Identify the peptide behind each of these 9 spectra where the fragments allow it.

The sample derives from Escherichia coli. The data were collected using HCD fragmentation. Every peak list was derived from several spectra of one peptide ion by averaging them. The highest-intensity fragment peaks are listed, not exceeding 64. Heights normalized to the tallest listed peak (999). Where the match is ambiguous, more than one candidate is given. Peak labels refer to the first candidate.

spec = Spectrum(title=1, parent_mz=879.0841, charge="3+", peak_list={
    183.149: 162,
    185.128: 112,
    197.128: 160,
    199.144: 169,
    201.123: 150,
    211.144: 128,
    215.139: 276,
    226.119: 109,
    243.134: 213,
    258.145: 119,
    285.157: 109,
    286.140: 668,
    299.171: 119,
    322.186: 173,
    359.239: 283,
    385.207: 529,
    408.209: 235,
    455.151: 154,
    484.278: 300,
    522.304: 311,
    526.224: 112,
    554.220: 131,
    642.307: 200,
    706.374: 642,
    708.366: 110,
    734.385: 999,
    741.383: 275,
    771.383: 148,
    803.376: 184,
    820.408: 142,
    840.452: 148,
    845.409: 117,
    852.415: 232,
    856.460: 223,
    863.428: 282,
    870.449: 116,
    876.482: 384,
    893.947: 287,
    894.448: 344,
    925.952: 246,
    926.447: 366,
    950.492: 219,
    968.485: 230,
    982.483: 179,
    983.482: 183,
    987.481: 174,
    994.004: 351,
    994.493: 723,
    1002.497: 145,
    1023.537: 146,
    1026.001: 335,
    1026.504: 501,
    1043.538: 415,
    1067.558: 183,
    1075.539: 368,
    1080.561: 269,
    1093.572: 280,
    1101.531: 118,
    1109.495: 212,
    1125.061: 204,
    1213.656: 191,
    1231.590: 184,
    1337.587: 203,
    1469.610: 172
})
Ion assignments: y6 at 734.39, y8 at 994.49, y4 at 522.30, y7 at 863.43, a2 at 215.14, b7 at 741.38, b9 at 968.49, b9-H2O at 950.49, b2 at 243.13, y9 at 1109.50, b6 at 642.31, b10 at 1067.56, y2 at 322.19, y12 at 1469.61, b8 at 840.45, y7-H2O at 845.41, b5-NH3 at 526.22, int GQV at 285.16
Candidate: LEDGQVVVQVVMN(+0.98)NDMEPDSIFR (possible, 55%) or LEDGQVVVQVVMNN(+0.98)DMEPDSIFR (possible, 40%)

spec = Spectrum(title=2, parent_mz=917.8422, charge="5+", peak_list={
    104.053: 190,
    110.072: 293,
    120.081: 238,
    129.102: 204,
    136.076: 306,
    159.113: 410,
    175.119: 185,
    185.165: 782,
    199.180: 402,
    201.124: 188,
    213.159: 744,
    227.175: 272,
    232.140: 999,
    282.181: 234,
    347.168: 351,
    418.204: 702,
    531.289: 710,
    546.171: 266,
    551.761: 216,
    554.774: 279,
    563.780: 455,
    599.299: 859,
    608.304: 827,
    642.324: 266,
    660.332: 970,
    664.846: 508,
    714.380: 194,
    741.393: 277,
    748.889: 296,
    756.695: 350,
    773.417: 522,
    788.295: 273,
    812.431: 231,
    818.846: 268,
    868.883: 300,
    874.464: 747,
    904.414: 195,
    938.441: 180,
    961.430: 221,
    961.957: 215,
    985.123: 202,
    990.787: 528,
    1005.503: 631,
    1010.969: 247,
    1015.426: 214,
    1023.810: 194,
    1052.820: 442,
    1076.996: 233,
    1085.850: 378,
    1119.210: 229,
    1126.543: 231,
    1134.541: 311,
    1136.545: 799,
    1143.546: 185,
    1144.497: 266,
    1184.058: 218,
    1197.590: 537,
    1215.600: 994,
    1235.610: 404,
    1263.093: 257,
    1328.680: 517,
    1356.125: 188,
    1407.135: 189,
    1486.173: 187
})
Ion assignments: y2 at 232.14, b12 at 1215.60, b12-H2O^2+ at 599.30, b12^2+ at 608.30, int IV-CO at 185.17, int IV at 213.16, y5 at 531.29, y4 at 418.20, b12-H2O at 1197.59, b13 at 1328.68, b13^2+ at 664.85, b11-H2O^2+ at 563.78, a2 at 199.18, y3 at 347.17, Imm-Y at 136.08, b15-H2O^2+ at 748.89, Imm-H at 110.07, b6 at 741.39, b2 at 227.18, b5 at 642.32, b11-H2O at 1126.54, b7 at 812.43, b14^2+ at 714.38, Imm-M at 104.05, y1 at 175.12
Candidate: LIDYHVASGTSAIVSVGTTGESATLNHDEHADVVM(+15.99)MTLDLADGR (possible, 45%) or LIDYHVASGTSAIVSVGTTGESATLNHDEHADVVMM(+15.99)TLDLADGR (possible, 40%)

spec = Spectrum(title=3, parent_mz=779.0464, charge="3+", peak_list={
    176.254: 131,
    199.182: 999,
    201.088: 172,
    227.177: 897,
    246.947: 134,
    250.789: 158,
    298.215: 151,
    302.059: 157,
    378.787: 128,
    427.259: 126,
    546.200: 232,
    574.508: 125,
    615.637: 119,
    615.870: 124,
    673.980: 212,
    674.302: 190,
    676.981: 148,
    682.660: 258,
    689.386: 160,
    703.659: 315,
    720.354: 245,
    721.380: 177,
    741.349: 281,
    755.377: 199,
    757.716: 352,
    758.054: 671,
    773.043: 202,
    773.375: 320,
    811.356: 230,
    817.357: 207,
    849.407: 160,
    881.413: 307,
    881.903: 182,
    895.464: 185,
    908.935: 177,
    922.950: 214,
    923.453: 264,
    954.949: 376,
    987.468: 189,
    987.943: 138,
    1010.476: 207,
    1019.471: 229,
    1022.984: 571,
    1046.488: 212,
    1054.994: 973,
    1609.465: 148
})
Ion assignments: a2 at 199.18, y18^2+ at 1054.99, b2 at 227.18, parent-CH4SO^3+ isotope at 758.05, y18-CH4SO^2+ at 1022.98, y16^2+ at 954.95, parent-CH4SO^3+ at 757.72, parent-NH3^3+ at 773.38, y18^3+ at 703.66, y15^2+ at 881.41, y19^3+ at 741.35, y16-CH4SO^2+ isotope at 923.45, y5 at 546.20, y7 at 811.36, y17^2+ at 1019.47, y16-CH4SO^2+ at 922.95, y14^2+ at 817.36, y17-H2O^2+ at 1010.48, parent-H2O^3+ at 773.04, y6 at 674.30, y17-CH4SO^2+ at 987.47, y15^2+ isotope at 881.90, int AE at 201.09, y15-CH4SO^2+ at 849.41, b3 at 298.22, b4 at 427.26
Candidate: LLAEFKTEHAQQQHKHDGM(+15.99)A (probable, 90%)
Order not fixed by the main ion series: T7-Q13, H16-A20

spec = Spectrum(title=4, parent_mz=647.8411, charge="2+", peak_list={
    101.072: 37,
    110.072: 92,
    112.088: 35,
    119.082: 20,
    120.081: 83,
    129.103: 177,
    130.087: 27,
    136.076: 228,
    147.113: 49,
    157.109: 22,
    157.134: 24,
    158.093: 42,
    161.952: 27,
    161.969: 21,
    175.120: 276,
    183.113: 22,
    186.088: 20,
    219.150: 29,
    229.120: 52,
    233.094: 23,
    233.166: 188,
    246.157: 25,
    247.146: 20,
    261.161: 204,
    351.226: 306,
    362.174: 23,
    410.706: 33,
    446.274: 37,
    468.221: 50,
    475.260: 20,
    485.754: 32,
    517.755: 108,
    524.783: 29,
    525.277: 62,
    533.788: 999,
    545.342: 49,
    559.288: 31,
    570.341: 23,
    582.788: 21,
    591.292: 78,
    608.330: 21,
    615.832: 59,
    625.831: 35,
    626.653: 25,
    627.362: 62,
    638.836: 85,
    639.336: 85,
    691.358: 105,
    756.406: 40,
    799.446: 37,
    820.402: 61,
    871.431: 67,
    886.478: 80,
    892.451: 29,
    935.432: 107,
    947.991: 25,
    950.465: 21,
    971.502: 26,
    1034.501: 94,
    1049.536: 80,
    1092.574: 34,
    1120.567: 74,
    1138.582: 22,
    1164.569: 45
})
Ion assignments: y9^2+ at 533.79, y6^2+ at 351.23, y1 at 175.12, Imm-Y at 136.08, parent-NH3^2+ at 639.34, parent-H2O^2+ at 638.84, y8-NH3 at 886.48, b9 at 1049.54, b10 at 1120.57, b2 at 229.12, y5 at 545.34, y10-NH3 at 1164.57, y1-NH3 at 158.09, y4 at 446.27, y7-NH3 at 799.45, Imm-R-NH3 at 112.09, a10 at 1092.57, y9-H2O^2+ at 524.78, y2 at 246.16, y1-H2O at 157.11, y10-NH3^2+ at 582.79, b8 at 950.47
Candidate: LDYSDRVTVAR (confident, 99%)
Order not fixed by the main ion series: L1-D2, Y3-D5

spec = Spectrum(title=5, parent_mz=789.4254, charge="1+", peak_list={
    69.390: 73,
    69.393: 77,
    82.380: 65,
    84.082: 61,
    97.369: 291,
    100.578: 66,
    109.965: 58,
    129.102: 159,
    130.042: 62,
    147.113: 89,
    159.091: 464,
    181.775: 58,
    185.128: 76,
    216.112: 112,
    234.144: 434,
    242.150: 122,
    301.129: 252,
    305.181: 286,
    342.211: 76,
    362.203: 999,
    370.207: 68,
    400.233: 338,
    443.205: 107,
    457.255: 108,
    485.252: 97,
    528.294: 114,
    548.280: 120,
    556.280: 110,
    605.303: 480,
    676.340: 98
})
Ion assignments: y4 at 362.20, y6 at 605.30, Imm-W at 159.09, y2 at 234.14, y3 at 305.18, int GWG at 301.13, y1-H2O at 129.10, b3 at 242.15, y5 at 548.28, a5 at 457.26, y7 at 676.34, b5 at 485.25, y1 at 147.11, b2 at 185.13, Imm-K-NH3 at 84.08
Candidate: LAGWGASK (confident, 99%)
Order not fixed by the main ion series: none

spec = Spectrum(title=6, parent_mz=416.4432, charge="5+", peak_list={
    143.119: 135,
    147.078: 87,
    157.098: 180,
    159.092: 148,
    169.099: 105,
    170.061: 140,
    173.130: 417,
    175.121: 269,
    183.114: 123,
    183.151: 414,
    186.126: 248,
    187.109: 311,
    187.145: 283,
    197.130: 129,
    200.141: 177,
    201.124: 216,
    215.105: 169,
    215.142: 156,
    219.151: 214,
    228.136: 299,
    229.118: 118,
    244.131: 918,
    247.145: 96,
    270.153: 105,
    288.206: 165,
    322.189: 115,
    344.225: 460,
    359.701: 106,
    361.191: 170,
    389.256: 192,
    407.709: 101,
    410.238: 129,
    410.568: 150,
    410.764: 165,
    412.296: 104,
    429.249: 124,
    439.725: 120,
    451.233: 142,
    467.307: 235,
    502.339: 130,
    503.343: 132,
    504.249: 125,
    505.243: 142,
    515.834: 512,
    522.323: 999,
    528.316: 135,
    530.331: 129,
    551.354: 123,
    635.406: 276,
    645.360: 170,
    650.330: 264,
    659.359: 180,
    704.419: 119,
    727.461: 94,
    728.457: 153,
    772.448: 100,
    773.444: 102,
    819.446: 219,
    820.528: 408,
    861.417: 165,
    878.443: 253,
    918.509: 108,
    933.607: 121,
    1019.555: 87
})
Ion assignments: y4 at 522.32, y9^2+ at 515.83, y9^3+ at 344.23, y7 at 820.53, y5 at 635.41, y1 at 175.12, b6 at 650.33, b8 at 878.44, y8^2+ at 467.31, y7^2+ at 410.76, b8-NH3 at 861.42, y2 at 288.21, b4 at 451.23, y10^2+ at 551.35, y8 at 933.61, b8^2+ at 439.73, b3 at 322.19, int LGKI at 412.30
Candidate: LAHEAQLDVAPLGKIPHLR (confident, 99%)
Order not fixed by the main ion series: L1-H3, A5-Q6, L7-D8, G13-K14, P16-H17

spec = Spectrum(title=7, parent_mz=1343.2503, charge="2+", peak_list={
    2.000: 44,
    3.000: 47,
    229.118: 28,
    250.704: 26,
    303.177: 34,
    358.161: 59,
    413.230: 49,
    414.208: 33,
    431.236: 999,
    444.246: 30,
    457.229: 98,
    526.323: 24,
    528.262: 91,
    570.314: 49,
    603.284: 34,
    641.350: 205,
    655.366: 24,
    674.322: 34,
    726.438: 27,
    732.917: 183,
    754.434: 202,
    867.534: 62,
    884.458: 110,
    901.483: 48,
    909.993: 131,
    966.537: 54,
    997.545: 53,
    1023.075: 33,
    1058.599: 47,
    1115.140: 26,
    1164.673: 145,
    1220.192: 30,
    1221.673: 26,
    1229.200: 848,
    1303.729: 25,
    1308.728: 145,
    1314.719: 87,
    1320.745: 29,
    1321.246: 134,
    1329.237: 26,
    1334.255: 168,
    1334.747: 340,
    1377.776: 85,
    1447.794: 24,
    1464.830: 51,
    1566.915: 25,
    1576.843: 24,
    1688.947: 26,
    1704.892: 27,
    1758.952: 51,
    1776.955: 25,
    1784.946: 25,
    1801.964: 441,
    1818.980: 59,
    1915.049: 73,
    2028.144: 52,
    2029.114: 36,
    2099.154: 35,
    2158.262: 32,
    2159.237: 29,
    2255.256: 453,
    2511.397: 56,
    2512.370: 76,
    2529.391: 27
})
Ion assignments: y3 at 431.24, y23^2+ at 1229.20, b22 at 2255.26, y17-NH3 at 1801.96, parent-NH3^2+ at 1334.75, b6 at 641.35, b7 at 754.43, y13^2+ at 732.92, parent-H2O^2+ at 1334.26, y22^2+ at 1164.67, y12 at 1308.73, y17^2+ at 909.99, y8 at 884.46, b4 at 457.23, b13 at 1377.78, b24 isotope at 2512.37, y18-NH3 at 1915.05, y17 at 1818.98, b3 at 358.16, b24 at 2511.40, y18^2+ at 966.54, y9 at 997.55, y13 at 1464.83, y3-H2O at 413.23, b5 at 570.31, y17-NH3^2+ at 901.48, y20^2+ at 1058.60, y20-NH3 at 2099.15, y5 at 603.28, y6 at 674.32, y2 at 303.18, y3-NH3 at 414.21, y19^2+ at 1023.08, y23-H2O^2+ at 1220.19, b2 at 229.12, a7 at 726.44, y16-NH3 at 1704.89, y21^2+ at 1115.14, b12 at 1221.67, b16 at 1688.95, y13-NH3 at 1447.79, y14-NH3 at 1576.84
Candidate: LDEVIALLPGAERPTILPLAGDQQR (confident, 99%)
Order not fixed by the main ion series: L1-D2, P9-E12, P14-I16, P18-L19, G21-D22

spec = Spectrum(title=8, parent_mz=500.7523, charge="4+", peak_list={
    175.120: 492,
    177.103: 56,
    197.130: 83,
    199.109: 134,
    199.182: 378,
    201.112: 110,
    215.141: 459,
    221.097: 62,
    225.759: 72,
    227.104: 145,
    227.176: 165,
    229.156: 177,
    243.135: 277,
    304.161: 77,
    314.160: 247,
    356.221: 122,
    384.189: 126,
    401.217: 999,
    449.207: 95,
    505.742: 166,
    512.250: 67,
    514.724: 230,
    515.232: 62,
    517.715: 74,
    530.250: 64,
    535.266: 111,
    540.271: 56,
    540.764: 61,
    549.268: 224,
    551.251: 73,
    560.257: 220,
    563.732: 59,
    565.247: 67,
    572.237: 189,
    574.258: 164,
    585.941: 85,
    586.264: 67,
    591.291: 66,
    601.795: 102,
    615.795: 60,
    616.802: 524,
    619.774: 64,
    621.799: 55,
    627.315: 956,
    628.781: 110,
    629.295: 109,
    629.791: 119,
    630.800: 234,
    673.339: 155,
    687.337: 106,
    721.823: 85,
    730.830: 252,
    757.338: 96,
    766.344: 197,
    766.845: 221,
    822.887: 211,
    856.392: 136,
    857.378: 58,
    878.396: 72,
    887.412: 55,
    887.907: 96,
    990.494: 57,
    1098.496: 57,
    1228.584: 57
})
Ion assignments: y1 at 175.12, a2 at 199.18, b2 at 227.18, y16^2+ isotope at 887.91, y2 at 304.16, y16-H2O^2+ at 878.40, y11^2+ at 615.80, y16^2+ at 887.41
Candidate: LLDGGWQTWSDAGLPVER (possible, 50%) or LLDGGWQTWSDAGLVPER (unlikely, 10%) or another sequence or form (possible, 40%)

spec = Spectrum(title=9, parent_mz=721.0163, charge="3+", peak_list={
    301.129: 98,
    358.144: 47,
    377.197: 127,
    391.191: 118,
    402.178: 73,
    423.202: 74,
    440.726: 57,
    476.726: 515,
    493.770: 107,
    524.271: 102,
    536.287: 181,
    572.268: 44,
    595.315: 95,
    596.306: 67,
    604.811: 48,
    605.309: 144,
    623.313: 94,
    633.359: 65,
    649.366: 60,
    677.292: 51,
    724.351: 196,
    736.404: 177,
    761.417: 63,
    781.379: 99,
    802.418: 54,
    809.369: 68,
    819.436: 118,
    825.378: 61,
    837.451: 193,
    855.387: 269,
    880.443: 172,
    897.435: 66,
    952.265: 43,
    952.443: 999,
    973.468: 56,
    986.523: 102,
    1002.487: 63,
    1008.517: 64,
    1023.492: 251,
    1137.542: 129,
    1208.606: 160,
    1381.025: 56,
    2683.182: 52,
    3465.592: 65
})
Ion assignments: y8 at 952.44, y8^2+ at 476.73, y7 at 855.39, y9 at 1023.49, y6 at 724.35, b7 at 837.45, b4 at 536.29, b6 at 736.40, b10^2+ at 605.31, y3 at 377.20, b7-H2O at 819.44, y4 at 524.27, y5 at 595.32, b5 at 623.31, b3 at 423.20, b10-H2O^2+ at 596.31, int PMEAFT at 677.29, int PME at 358.14
Candidate: KYMLSLTWN(+0.98)APMEAFTEK (confident, 99%)
Order not fixed by the main ion series: K1-M3, W8-N9, T16-K18